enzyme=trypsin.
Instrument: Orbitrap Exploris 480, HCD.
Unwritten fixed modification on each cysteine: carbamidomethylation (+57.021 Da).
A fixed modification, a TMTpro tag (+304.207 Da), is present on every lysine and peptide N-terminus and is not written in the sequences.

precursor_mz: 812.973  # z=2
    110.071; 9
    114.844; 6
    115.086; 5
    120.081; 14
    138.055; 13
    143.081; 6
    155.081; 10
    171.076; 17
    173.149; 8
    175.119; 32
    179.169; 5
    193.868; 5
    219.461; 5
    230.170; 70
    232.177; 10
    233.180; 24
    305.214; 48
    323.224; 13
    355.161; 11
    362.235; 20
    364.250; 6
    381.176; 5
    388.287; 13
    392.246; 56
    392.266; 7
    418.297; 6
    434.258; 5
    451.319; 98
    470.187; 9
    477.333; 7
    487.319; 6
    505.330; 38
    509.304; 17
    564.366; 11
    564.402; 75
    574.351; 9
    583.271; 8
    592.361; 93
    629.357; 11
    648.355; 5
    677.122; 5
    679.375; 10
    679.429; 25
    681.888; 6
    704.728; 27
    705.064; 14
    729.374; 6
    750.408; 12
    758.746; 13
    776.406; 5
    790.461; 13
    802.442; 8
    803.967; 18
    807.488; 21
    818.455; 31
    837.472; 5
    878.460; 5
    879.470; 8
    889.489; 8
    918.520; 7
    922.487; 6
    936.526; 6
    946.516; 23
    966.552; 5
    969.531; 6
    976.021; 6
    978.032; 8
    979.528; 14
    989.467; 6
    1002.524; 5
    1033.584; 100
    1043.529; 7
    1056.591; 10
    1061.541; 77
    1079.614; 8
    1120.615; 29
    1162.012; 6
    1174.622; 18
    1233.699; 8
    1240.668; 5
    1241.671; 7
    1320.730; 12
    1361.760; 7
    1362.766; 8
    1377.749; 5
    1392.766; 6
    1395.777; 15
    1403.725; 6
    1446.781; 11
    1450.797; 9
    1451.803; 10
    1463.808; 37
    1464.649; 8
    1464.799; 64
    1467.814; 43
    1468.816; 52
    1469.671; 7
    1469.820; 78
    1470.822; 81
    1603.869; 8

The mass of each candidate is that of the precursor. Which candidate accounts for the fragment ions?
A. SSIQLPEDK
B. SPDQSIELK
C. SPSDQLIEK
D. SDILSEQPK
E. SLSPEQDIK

The answer is E, SLSPEQDIK.

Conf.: very strong
Marked peaks: 1033.58 -> y6 | 451.32 -> y1 | 592.36 -> b3 | 1061.54 -> b7 | 564.40 -> y2 | 392.25 -> b1 | 305.21 -> tag ion | 505.33 -> b2 | 818.46 -> b5 | 1120.62 -> y7 | 679.43 -> y3 | 946.52 -> b6 | 807.49 -> y4 | 803.97 -> parent-H2O++ | 1174.62 -> b8 | 790.46 -> y4-NH3 | 564.37 -> a3 | 355.16 -> internal PEQ | 574.35 -> b3-H2O | 470.19 -> internal PEQD | 583.27 -> internal PEQDI | 1233.70 -> y8 | 1043.53 -> b7-H2O | 477.33 -> a2 | 918.52 -> y5-H2O | 936.53 -> y5 | 487.32 -> b2-H2O | 364.25 -> a1